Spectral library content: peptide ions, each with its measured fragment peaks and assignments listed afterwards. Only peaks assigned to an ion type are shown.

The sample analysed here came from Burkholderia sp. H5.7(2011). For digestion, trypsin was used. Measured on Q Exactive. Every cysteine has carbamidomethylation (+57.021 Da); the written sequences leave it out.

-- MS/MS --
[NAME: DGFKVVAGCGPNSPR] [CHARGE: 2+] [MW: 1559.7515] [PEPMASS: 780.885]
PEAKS
120.08=23.7 = Imm-F
175.12=1.7 = y1
272.17=5.0 = y2
276.17=9.2 = FK internal
292.13=1.3 = a3
320.12=10.1 = b3
327.24=1.3 = KVV internal
359.20=1.4 = y3
398.28=4.1 = KVVA internal
430.21=5.6 = b4-H2O
432.26=6.3 = GFKV internal
448.22=12.0 = b4
529.28=15.6 = b5-H2O
547.29=35.0 = b5
553.28=1.4 = y5-NH3
570.30=5.7 = y5
621.33=16.7 = y12(2+)
627.32=10.7 = y6
646.36=14.6 = b6
717.40=9.6 = b7
723.37=9.1 = y14(2+)
771.88=4.5 = parent-H2O(2+)
772.37=5.6 = parent-NH3(2+)
787.35=8.0 = y7
844.38=49.7 = y8
915.41=73.1 = y9
934.44=1.6 = b9
1014.48=100.0 = y10
1113.55=52.7 = y11
1241.64=6.6 = y12
Assignment confidence: 99%

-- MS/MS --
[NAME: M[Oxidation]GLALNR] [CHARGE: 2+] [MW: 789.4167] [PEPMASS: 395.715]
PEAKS
86.10=100.0 = Imm-L/I
157.11=1.6 = y1-H2O
158.09=2.1 = y1-NH3
175.12=14.5 = y1
177.07=2.0 = a2
205.06=6.3 = b2
254.15=2.4 = b3-CH4SO
289.16=2.6 = y2
318.15=5.1 = b3
363.72=7.7 = parent-CH4SO(2+)
402.25=7.9 = y3
473.28=19.3 = y4
586.36=2.1 = y5
643.39=3.0 = y6
Assignment confidence: 99%

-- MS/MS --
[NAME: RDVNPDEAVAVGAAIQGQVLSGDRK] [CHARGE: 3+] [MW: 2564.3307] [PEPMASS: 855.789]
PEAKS
228.13=15.6 = QV internal
299.17=11.1 = IQG internal
303.21=24.7 = y2
413.69=19.0 = b7(2+)
449.21=57.6 = b8(2+)
475.26=12.2 = y4
480.27=7.3 = y9(2+)
485.25=15.9 = b4
498.74=77.1 = b9(2+)
534.26=80.2 = b10(2+)
535.78=10.5 = y10-NH3(2+)
544.30=17.7 = y10(2+)
562.29=33.0 = y5
583.79=39.1 = b11(2+)
600.84=10.0 = y11(2+)
612.30=70.1 = b12(2+)
636.36=11.7 = y12(2+)
647.82=34.5 = b13(2+)
675.38=40.3 = y6
683.35=13.3 = b14(2+)
697.33=15.0 = b6
700.39=14.3 = y14(2+)
749.92=8.2 = y15(2+)
774.45=27.3 = y7
826.37=21.9 = b7
832.43=6.8 = b17(2+)
850.11=13.6 = parent-NH3(3+)
897.41=78.3 = b8
902.51=16.4 = y8
959.53=100.0 = y9
968.48=9.9 = a9
996.48=48.4 = b9
1067.51=76.5 = b10
1070.56=19.7 = y10-NH3
1087.59=95.0 = y10
1138.58=8.8 = a11
1166.58=32.6 = b11
1200.67=44.5 = y11
1223.60=14.3 = b12
1271.71=32.1 = y12
1294.65=12.3 = b13
1337.69=7.4 = a14
1342.74=15.4 = y13
1365.68=38.1 = b14
1399.77=52.1 = y14
1478.77=18.2 = b15
1498.84=13.4 = y15
1569.88=10.7 = y16
Assignment confidence: 99%

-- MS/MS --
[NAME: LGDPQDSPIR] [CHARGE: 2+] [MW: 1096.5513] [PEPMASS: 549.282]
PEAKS
84.05=4.0 = Imm-Q-NH3
86.10=77.2 = Imm-L/I
101.07=5.5 = Imm-Q
171.11=6.9 = b2
175.12=19.5 = y1
226.12=18.3 = PQ internal
286.14=17.5 = b3
341.14=5.2 = DPQ internal
349.18=4.0 = y6-H2O(2+)
385.25=4.9 = y3
398.20=15.9 = y7-NH3(2+)
406.72=100.0 = y7(2+)
472.29=24.8 = y4
587.31=39.7 = y5
698.34=4.2 = y6-NH3
715.37=23.8 = y6
812.42=59.5 = y7
984.47=18.7 = y9
Assignment confidence: 99%

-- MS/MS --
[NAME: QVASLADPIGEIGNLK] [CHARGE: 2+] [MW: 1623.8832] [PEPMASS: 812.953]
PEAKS
129.10=9.7 = y1-H2O
147.11=4.9 = y1
157.13=4.0 = LA-CO internal
173.13=3.9 = SL-CO internal
183.11=23.9 = SL-H2O internal
185.13=5.0 = LA internal
200.14=62.5 = a2
201.12=7.4 = SL internal
210.12=12.8 = b2-H2O
211.11=3.9 = b2-NH3
228.13=36.6 = b2
254.15=8.3 = ASL-H2O internal
272.16=4.7 = ASL internal
281.16=14.4 = b3-H2O
282.15=11.3 = b3-NH3
299.17=21.2 = b3
300.15=3.9 = LAD internal
368.19=16.1 = b4-H2O
369.18=18.9 = b4-NH3
386.20=8.1 = b4
397.21=4.3 = LADP internal
431.26=28.9 = y4
481.27=10.5 = b5-H2O
482.27=4.8 = b5-NH3
544.34=19.9 = y5
553.30=4.1 = b6-NH3
667.34=23.0 = b7-H2O
730.41=31.1 = y7
803.95=14.3 = parent-H2O(2+)
804.44=19.7 = parent-NH3(2+)
843.49=4.3 = y8
923.51=3.5 = y9-NH3
940.54=100.0 = y9
1055.57=33.2 = y10
1126.61=34.9 = y11
1239.69=7.7 = y12
1240.68=11.1 = y12 iso1
1326.74=16.6 = y13
1397.76=23.9 = y14
Assignment confidence: 99%